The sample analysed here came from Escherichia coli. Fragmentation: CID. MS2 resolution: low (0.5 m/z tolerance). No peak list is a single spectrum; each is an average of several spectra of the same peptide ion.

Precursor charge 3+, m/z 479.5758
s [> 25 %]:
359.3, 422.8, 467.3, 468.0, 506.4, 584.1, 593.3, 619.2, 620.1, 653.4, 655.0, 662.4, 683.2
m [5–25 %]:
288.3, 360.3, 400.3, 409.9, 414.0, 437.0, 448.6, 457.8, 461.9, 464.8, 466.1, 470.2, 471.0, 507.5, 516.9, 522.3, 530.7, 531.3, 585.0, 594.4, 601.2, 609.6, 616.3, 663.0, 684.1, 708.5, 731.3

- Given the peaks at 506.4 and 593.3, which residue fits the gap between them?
  Between the peaks lies a gap of 86.9, matching serine (S), for which the residue mass is 87.0.

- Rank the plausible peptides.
  ISREDQDSFALR 99%

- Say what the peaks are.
  288.3	y2
359.3	y3
360.3	y3 isotope
422.8	b7^2+
506.4	y4
507.5	y4 isotope
593.3	y5
594.4	y5 isotope
619.2	y10^2+
662.4	y11^2+
708.5	y6

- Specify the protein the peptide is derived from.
  3-oxoadipyl-CoA/3-oxo-5,6-dehydrosuberyl-CoA thiolase (paaJ, P0C7L2), residues 176 to 187.

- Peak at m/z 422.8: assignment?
  Peak m/z 422.8 -> b7^2+: the first 7 residues (ISREDQD), charge 2+.

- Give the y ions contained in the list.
  y2, y3, y4, y5, y6, y10 and y11.

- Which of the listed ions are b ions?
  b7.